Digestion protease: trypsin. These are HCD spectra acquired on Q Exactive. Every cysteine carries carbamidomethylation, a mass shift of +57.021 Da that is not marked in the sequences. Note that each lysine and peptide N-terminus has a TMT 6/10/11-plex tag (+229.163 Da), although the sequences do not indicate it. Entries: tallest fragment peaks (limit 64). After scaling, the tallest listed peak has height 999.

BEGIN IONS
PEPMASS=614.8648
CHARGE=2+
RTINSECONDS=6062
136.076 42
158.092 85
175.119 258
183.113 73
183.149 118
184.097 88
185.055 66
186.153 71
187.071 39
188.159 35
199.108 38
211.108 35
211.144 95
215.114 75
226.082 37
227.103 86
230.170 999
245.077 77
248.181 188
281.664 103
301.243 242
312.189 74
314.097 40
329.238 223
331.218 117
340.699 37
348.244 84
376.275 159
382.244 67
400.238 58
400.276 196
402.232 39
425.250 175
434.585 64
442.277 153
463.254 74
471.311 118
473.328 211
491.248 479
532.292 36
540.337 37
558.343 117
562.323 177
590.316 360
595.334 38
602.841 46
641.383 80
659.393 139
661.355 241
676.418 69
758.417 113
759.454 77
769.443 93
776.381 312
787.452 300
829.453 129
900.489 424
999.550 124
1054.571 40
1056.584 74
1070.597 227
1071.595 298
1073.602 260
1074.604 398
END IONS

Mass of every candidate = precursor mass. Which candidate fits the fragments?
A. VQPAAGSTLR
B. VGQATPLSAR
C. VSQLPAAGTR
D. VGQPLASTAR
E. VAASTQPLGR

Option E, VAASTQPLGR. Totals of matched b and y ions: 3 for A, 3 for B, 3 for C, 3 for D and 11 for E.

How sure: very high, 99%
Assigned peaks: {"y1": 175.119, "y4": 442.277, "y7": 758.417, "y8": 829.453, "y9": 900.489, "b1": 329.238, "b2": 400.276, "b3": 471.311, "b4": 558.343, "b5": 659.393, "b6": 787.452, "y1-NH3": 158.092, "y2-NH3": 215.114, "y4-NH3": 425.250, "b4-H2O": 540.337, "b5-H2O": 641.383, "b6-H2O": 769.443, "a1": 301.243, "a6": 759.454, "tag ion": 230.170}